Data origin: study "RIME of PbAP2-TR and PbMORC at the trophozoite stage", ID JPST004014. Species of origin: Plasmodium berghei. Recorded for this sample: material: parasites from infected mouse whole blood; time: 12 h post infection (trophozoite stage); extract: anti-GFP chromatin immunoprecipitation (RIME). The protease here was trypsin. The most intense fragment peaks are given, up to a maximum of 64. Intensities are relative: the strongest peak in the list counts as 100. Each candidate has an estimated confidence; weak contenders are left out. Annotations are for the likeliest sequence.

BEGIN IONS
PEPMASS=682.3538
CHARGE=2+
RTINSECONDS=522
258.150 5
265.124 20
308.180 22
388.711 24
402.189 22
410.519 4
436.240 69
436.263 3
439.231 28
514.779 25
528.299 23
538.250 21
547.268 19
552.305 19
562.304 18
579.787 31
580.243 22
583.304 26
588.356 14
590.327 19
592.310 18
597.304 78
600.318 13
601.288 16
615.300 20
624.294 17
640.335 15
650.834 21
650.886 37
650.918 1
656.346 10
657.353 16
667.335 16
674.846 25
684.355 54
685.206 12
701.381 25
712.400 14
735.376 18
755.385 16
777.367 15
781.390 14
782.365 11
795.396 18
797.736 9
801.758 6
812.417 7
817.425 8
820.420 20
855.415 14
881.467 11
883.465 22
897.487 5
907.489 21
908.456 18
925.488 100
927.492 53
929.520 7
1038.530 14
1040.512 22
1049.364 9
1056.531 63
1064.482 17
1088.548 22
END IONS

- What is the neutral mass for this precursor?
  1362.693 Da, found by subtracting 1.00728 from the m/z and multiplying the difference by 2.

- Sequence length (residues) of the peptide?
  Number of residues: 11.

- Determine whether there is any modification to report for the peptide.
  No, there is none to report.

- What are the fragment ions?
  258.150 (y(2)-H2O), 552.305 (y(4)), 583.304 (b(5)), 597.304 (y(9)++), 684.355 (b(6)), 812.417 (b(7)), 907.489 (b(8)-H2O), 908.456 (b(8)-NH3), 925.488 (b(8)), 1038.530 (y(8)-H2O), 1056.531 (y(8)), 1088.548 (b(9))

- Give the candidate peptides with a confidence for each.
  GLHQFTQLYEK
Certainty: 99%
Lower-ranked matches: none in contention